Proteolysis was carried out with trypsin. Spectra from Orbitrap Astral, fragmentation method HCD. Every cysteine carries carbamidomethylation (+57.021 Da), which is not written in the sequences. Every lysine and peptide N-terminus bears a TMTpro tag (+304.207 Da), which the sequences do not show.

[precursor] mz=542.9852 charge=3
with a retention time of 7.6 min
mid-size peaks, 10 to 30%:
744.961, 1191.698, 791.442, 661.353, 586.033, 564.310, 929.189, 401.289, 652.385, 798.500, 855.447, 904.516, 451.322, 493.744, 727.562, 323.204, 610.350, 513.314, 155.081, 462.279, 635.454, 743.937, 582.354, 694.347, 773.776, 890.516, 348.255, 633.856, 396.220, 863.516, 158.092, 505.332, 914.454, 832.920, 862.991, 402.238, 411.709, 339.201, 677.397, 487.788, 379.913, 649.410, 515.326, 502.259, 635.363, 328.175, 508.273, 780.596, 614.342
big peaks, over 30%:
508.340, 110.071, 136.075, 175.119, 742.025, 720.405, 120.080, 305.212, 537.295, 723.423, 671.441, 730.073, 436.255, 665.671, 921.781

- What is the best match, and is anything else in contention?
  MQLNLAHNILR [confident, 99%]

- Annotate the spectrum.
  175.12 (y1) | 401.29 (y3) | 515.33 (y4) | 652.39 (y5) | 723.42 (y6) | 1191.70 (y10) | 436.26 (b1) | 564.31 (b2) | 677.40 (b3) | 791.44 (b4) | 904.52 (b5) | 158.09 (y1-NH3) | 635.36 (y5-NH3) | 649.41 (a3) | 110.07 (immonium H) | 305.21 (intact tag)